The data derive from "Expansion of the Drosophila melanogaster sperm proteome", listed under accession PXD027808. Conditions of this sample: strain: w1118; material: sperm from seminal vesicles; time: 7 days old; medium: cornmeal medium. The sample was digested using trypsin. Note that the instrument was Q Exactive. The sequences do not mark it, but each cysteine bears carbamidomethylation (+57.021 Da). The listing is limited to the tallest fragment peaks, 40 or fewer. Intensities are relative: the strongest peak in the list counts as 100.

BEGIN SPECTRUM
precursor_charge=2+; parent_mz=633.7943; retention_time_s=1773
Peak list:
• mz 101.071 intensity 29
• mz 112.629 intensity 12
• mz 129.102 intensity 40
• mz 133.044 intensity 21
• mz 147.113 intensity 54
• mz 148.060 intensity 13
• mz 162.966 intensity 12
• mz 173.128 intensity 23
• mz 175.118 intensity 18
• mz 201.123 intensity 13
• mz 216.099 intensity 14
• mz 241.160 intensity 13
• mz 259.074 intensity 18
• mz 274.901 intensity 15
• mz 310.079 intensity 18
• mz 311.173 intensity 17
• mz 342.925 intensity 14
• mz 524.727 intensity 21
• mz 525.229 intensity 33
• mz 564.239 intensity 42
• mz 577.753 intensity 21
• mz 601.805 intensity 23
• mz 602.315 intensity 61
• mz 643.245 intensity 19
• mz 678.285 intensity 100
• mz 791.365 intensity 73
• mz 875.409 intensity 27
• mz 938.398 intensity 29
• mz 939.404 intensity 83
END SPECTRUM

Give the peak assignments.
678.285 y5, 791.365 y6, 147.113 y1, 564.239 y4, 129.102 y1-H2O, 525.229 y8-NH3^2, 938.398 y7, 101.071 imm Q, 173.128 a2, 133.044 imm C(cam), 524.727 y8-H2O^2, 311.173 b3-H2O, 216.099 internal SQ, 201.123 b2

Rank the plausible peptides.
ISQM(ox)LNCQEK - 0.99

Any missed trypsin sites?
No, none.

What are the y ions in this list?
y1, y4, y5, y6 and y7.